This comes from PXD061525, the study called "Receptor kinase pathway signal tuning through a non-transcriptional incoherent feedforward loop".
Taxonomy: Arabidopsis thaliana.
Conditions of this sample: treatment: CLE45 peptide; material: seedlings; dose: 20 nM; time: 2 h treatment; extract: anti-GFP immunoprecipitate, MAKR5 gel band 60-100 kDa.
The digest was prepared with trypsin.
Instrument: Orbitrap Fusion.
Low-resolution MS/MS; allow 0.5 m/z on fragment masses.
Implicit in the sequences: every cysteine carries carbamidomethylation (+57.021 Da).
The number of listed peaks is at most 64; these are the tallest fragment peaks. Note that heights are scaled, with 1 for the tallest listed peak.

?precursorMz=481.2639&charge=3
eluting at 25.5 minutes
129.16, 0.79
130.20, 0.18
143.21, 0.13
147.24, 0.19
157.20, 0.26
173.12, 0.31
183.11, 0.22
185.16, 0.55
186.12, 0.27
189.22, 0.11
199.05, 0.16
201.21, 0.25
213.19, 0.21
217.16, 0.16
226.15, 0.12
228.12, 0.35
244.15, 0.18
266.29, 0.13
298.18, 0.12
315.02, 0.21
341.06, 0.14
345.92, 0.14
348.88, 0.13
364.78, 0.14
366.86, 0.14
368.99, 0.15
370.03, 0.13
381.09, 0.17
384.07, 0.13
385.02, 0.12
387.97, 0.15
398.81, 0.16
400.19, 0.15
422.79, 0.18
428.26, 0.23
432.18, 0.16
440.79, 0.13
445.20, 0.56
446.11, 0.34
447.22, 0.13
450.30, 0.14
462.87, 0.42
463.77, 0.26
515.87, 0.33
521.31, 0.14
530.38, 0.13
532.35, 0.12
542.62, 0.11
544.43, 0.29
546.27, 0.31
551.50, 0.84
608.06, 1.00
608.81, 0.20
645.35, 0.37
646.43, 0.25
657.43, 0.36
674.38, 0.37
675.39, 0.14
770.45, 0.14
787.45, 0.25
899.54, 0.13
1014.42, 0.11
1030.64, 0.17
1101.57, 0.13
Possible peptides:
#1 GAVLANELKNNGNK 99%
Modified residues: none | Calculated mass: 1440.7685 Da | Mass error: +1.0 ppm | Matched intensity: 38% | Precursor neutral mass: 1440.770 Da | Order not fixed by the main ion series: G1-A2, N6-E7, N11-N13
Marked peaks:
147.24	y1
432.18	y4
546.27	y5
674.38	y6
787.45	y7
1030.64	y9
515.87	y9++
1101.57	y10
551.50	y10++
608.06	y11++
657.43	y12++
228.12	b3
244.15	y2-NH3
770.45	y7-NH3
129.16	b2 or y1-H2O
675.39	y6 13C